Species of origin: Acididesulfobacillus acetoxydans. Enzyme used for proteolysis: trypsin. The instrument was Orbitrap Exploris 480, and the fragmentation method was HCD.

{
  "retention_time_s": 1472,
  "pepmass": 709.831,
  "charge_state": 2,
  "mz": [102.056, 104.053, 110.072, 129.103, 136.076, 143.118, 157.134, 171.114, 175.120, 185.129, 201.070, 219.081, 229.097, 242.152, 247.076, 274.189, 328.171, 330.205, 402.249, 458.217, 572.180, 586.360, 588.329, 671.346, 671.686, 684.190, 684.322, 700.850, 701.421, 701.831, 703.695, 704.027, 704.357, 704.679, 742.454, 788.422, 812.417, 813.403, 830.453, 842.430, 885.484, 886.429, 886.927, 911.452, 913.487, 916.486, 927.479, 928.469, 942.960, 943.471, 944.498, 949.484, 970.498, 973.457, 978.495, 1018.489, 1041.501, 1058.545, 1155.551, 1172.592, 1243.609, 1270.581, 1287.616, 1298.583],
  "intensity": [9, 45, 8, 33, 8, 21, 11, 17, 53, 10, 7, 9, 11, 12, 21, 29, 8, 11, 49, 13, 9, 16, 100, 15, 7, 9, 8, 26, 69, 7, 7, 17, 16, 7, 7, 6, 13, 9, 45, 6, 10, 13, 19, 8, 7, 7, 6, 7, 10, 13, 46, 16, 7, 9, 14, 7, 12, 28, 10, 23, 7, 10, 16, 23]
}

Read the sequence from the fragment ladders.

The precursor m/z of 709.831 at charge 2+ translates to a neutral mass of 1417.647 Da.

y ions read from the C-terminal end; the starting point is water plus a proton (19.018):
y1 175.120: +156.102 = R
y2 274.189: +99.069 = V
y3 402.249: +128.060 = Q
y4 588.329: +186.080 = W
y5 701.421: +113.092 = L/I
y6 830.453: +129.032 = E
y7 944.498: +114.045 = N
y8 1058.545: +114.047 = N
y9 1172.592: +114.047 = N
y10 1287.616: +115.024 = D
The whole peptide (MH+) lies 131.04 above the last y ion, matching M

The matching sequence is MDNNNELWQVR, which has a calculated mass of 1417.641 Da. The masses do not tell L from I, so that choice is not read from the ladders.

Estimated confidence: 0.99
Peak labels: 102.056 [Imm-E]; 104.053 [Imm-M]; 175.120 [y1]; 219.081 [a2]; 229.097 [internal NN]; 247.076 [b2]; 274.189 [y2]; 402.249 [y3]; 572.180 [b5-NH3]; 588.329 [y4]; 701.421 [y5]; 830.453 [y6]; 927.479 [y7-NH3]; 944.498 [y7]; 1058.545 [y8]; 1155.551 [y9-NH3]; 1172.592 [y9]; 1270.581 [y10-NH3]; 1287.616 [y10]